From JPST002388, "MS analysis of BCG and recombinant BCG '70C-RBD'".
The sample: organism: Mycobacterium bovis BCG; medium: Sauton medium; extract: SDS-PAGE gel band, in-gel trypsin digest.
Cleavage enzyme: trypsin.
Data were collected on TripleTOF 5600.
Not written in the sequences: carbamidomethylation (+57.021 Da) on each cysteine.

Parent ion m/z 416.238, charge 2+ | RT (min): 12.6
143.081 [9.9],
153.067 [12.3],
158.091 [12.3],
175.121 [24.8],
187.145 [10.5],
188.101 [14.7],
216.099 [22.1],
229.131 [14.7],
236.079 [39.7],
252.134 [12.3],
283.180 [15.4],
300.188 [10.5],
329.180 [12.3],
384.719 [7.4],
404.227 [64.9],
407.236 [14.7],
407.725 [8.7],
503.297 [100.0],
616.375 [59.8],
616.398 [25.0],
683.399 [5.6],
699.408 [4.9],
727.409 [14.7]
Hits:
- NTLVSAAR [high, 98%]
Formula: C34H62N12O12; Share of listed intensity explained: 70%; Precursor neutral mass: 830.461 Da; Order not fixed by the main ion series: N1-T2, S5-A7
Explained peaks:
| m/z | ion |
|---|---|
| 175.121 | y(1) |
| 404.227 | y(4) |
| 503.297 | y(5) |
| 616.375 | y(6) |
| 216.099 | b(2) |
| 329.180 | b(3) |
| 158.091 | y(1)-17 |
| 229.131 | y(2)-17 |
| 699.408 | y(7)-18 |
| 188.101 | a(2) |
| 407.236 | precursor-18^2 |
| 407.725 | precursor-17^2 |
| 143.081 | internal AA |